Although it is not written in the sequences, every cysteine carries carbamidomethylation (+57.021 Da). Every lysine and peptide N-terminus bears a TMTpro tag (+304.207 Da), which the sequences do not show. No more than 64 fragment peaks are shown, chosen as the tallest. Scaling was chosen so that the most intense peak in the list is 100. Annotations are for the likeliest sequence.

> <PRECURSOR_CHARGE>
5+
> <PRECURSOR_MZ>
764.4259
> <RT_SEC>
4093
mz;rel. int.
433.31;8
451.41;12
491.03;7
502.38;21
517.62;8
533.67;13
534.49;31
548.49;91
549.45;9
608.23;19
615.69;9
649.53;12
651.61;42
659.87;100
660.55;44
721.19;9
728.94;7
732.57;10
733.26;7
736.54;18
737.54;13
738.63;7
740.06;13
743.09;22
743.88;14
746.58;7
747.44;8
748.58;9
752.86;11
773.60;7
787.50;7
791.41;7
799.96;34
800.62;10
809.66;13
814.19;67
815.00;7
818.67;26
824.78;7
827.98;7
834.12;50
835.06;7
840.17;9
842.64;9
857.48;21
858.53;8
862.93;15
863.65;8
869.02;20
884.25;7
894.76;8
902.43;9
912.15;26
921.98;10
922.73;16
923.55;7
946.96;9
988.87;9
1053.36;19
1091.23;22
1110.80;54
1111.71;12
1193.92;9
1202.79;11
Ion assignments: 451.41 y1 | 548.49 y2 | 491.03 y3(2+) | 534.49 y4(2+) | 651.61 y6(2+) | 799.96 y9(2+) | 857.48 y10(2+) | 921.98 y11(2+) | 834.12 y17(3+) | 659.87 b6(2+) | 894.76 b10(2+) | 988.87 b12(2+) | 1053.36 b13(2+) | 1110.80 b14(2+) | 1091.23 b21(3+) | 1202.79 b16(2+) or b5-NH3 | 549.45 y2 M+1
Peptide call: QKPQEVPQEN[Deamidated]GMEDPSISFSKPK (75%) / QKPQEVPQ[Deamidated]ENGMEDPSISFSKPK (5%) / QKPQ[Deamidated]EVPQENGMEDPSISFSKPK (5%)
Localization is not certain.
Protein's organism: Homo sapiens; Observed mass: 3817.093 Da

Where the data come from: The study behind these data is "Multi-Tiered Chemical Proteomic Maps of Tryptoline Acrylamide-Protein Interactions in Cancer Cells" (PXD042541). The biological source of the sample is Homo sapiens. Sample details: strain: Ramos; material: cells. Protein digestion was performed with trypsin. Fragmentation technique: CID. Expect fragment mass errors of up to 0.5 m/z.